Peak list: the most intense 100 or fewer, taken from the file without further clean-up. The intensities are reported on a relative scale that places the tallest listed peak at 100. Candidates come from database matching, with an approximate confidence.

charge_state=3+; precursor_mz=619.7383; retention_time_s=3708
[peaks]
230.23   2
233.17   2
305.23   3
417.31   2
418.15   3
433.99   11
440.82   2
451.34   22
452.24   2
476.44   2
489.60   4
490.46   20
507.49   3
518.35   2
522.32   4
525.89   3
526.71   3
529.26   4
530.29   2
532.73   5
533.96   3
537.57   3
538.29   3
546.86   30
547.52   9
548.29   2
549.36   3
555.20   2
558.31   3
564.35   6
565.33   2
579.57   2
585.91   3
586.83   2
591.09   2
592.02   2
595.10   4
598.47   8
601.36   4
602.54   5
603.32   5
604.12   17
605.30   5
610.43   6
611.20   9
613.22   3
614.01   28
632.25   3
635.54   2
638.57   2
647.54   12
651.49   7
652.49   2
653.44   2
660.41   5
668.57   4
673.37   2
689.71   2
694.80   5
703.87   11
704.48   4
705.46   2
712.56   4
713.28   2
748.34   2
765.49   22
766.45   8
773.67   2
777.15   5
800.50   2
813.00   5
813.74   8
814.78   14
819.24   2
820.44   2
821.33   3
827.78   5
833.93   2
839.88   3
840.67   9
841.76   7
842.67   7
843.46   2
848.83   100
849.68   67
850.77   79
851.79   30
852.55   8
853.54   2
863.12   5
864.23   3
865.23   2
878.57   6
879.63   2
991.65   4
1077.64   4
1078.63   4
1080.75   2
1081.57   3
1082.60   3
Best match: [TMTpro]-EK[TMTpro]LINSLK[TMTpro]
Assignment confidence: 99%
Mods: a TMTpro tag on the N-terminus, a TMTpro tag on K2 and a TMTpro tag on K8 | Molecular formula: C66[13C]21H152N14[15N]6O22 | Calculated monoisotopic mass: 1856.1917 Da | Mass error: +0.8 ppm | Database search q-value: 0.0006 | Taxon: Homo sapiens | Measured neutral mass: 1856.193 Da
Ion assignments: {"546.86": "b4++", "614.01": "precursor-H2O+++", "451.34": "y1+", "765.49": "y4+", "490.46": "b3++", "604.12": "b5++", "647.54": "b6++", "433.99": "b2++", "766.45": "y4+ isotope", "651.49": "y3+", "878.57": "y5+", "564.35": "y2+", "991.65": "y6+", "565.33": "y2+ isotope", "652.49": "y3+ isotope", "879.63": "y5+ isotope", "452.24": "y1+ isotope"}

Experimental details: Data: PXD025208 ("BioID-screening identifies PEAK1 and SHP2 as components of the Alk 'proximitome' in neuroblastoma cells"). Taxon: Homo sapiens. Experimental condition: strain: neuroblastoma cell line expressing inducible ALK-BirA*; material: cells; extract: streptavidin pull-down of biotinylated proteins. Peptides were generated by digestion with trypsin. Measured on Orbitrap Fusion Lumos (CID). The fragment scans are low resolution (about ±0.5 m/z).